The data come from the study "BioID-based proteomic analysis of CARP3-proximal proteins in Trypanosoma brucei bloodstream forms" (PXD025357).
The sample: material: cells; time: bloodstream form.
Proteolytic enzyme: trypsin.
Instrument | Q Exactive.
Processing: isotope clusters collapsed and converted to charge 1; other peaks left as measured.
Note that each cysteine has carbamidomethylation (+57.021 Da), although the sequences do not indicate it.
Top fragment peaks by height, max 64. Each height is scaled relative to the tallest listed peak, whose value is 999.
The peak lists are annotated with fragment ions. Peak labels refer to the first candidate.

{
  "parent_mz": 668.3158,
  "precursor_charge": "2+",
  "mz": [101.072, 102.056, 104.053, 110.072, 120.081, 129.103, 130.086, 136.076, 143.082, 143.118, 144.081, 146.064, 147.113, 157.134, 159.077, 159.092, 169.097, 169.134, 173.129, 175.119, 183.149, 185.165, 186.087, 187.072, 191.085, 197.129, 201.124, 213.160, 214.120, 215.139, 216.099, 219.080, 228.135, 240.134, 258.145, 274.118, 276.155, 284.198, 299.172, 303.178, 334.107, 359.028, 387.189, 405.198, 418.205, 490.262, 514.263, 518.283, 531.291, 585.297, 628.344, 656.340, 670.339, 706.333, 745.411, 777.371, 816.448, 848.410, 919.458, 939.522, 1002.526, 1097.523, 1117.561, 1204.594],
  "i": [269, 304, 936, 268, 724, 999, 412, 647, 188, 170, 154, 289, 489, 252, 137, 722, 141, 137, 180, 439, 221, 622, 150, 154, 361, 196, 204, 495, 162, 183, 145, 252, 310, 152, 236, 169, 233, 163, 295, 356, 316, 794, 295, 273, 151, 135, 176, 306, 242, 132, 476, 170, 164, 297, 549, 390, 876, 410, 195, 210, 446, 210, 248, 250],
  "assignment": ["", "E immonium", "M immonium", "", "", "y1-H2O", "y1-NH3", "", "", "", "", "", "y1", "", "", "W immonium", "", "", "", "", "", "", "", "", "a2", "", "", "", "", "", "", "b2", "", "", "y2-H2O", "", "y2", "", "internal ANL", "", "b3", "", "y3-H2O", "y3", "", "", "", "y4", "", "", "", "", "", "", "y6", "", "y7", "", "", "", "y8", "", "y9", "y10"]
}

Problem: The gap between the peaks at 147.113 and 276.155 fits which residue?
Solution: Peak-to-peak difference 129.042; matches glutamate (E), residue mass 129.043.

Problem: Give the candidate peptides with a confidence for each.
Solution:
  MSDWANLIEEK	secure, 99%

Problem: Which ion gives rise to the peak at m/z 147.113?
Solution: The ion y1 accounts for m/z 147.113: the last residue (K), charge 1+.

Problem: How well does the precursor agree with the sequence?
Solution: Computed m/z 668.3161, giving -0.5 ppm error.